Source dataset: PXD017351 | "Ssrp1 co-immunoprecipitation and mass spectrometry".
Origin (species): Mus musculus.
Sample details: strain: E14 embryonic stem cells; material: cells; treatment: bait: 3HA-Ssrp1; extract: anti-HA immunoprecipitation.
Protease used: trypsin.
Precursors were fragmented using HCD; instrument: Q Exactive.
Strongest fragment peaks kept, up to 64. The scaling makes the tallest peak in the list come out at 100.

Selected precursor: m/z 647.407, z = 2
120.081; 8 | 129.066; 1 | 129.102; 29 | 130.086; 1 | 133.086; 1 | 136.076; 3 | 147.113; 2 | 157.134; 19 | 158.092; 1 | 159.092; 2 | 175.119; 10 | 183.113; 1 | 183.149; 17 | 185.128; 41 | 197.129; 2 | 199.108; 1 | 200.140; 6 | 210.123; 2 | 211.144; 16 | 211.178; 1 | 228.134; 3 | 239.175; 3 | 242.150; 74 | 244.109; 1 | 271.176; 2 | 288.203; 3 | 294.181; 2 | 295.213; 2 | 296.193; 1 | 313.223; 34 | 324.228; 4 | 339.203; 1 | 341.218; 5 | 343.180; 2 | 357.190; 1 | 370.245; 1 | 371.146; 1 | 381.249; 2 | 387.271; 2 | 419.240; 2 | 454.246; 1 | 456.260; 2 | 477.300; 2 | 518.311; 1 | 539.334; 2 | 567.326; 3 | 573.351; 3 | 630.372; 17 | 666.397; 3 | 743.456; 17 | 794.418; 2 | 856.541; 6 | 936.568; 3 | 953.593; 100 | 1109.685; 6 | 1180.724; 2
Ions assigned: y1 = 175.119 | y2 = 288.203 | y3 = 387.271 | y4 = 573.351 | y5 = 630.372 | y6 = 743.456 | y7 = 856.541 | y8 = 953.593 | y8²⁺ = 477.300 | y10 = 1109.685 | y11 = 1180.724 | b2 = 185.128 | b3 = 242.150 | b4 = 341.218 | y1-NH3 = 158.092 | y2-NH3 = 271.176 | y3-NH3 = 370.245 | y8-NH3 = 936.568 | a2 = 157.134 | a4 = 313.223 | int. AG = 129.066 | int. PL-CO = 183.149 | int. VP = 197.129 | int. PL = 211.144 | int. AGV = 228.134 | int. GW = 244.109 | int. PLI = 324.228 | int. IGW = 357.190 | int. PLIG = 381.249 | int. IGWV = 456.260 | int. PLIGW = 567.326 | int. PLIGWV = 666.397 | W immonium = 159.092
Suggested sequence: LAGVPLIGWVLR (99%)
Theoretical neutral mass: 1292.7969 Da | Explained intensity: 84% | Bonds covered: 11 of 11 | Precursor neutral mass: 1292.799 Da